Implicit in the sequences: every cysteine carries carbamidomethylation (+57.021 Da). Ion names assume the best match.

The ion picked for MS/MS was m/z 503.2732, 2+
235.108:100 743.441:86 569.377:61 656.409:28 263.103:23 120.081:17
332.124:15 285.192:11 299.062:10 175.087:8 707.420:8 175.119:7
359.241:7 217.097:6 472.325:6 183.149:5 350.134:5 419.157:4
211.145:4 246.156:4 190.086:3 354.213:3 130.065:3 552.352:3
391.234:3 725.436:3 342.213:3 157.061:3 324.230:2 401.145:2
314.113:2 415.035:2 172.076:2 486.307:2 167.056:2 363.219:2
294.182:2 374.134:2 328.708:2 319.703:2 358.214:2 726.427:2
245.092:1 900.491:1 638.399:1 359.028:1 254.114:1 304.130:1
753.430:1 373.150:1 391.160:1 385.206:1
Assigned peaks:
F immonium: 120.081
y1: 175.119
internal PI-CO: 183.149
internal PI: 211.145
a2: 235.108
b2-H2O: 245.092
y2: 246.156
b2: 263.103
y5++: 285.192
y6-H2O++: 319.703
internal PIL: 324.230
y6++: 328.708
b3-H2O: 332.124
y3-NH3: 342.213
b3: 350.134
y3: 359.241
y7-H2O++: 363.219
internal SSPI: 385.206
b4-H2O: 419.157
y4: 472.325
y5-NH3: 552.352
y5: 569.377
y6-H2O: 638.399
y6: 656.409
y7-H2O: 725.436
y7: 743.441
Assignment: N(deam)FSSPILAR, probability 0.99
Modified residues: deamidation on N1
Matched intensity: 84%
From protein: SLAM family member 7 (SLAMF7, Q9NQ25)
Protein positions: 204-212
Protein's organism: Homo sapiens

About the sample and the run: The material is from Homo sapiens. Proteins were digested with trypsin. Note that fragmentation was by HCD.